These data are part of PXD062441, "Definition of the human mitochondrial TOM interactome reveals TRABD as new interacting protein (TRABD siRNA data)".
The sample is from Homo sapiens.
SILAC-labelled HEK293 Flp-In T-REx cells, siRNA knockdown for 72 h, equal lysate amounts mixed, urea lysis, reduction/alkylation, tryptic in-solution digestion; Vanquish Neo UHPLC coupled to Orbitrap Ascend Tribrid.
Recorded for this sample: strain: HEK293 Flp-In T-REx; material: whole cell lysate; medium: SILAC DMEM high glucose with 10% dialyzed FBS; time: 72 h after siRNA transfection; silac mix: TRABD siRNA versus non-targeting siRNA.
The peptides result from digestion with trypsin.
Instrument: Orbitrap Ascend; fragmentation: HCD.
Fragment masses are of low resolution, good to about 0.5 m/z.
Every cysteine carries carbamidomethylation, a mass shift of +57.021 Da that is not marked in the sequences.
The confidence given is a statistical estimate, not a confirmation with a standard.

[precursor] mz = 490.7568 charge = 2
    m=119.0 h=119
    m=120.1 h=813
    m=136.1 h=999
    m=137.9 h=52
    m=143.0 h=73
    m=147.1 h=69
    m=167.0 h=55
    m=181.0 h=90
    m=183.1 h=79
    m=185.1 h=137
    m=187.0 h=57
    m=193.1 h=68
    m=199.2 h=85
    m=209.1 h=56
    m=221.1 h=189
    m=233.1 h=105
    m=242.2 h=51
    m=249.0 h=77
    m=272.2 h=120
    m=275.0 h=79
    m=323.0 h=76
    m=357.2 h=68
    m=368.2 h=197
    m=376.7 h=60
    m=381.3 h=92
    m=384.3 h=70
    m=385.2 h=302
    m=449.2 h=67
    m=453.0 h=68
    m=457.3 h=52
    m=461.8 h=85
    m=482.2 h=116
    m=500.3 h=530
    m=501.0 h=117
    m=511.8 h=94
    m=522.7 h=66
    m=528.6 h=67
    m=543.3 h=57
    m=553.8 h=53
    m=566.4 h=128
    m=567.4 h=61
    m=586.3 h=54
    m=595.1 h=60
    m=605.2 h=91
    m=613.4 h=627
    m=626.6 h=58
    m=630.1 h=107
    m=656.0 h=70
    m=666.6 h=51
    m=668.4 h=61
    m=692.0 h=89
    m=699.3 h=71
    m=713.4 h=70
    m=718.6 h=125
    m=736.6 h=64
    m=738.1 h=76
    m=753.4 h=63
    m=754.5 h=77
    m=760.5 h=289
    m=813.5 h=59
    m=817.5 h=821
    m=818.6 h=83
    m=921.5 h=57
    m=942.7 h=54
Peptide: YGFIDLSR[Label:13C(6)15N(4)] - confident
Error: -1.2 ppm
Matched intensity: 47%
Cleavages seen: 7 of 7
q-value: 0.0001
Taxon: Homo sapiens
Neutral mass: 979.499 Da
Stretches of unproven order: none
Marked peaks:
m/z 120.1: immonium F
m/z 167.0: y_1-H2O
m/z 185.1: y_1
m/z 193.1: a_2
m/z 221.1: b_2
m/z 272.2: y_2
m/z 368.2: b_3
m/z 385.2: y_3
m/z 500.3: y_4
m/z 613.4: y_5
m/z 760.5: y_6
m/z 817.5: y_7
m/z 818.6: y_7 isotope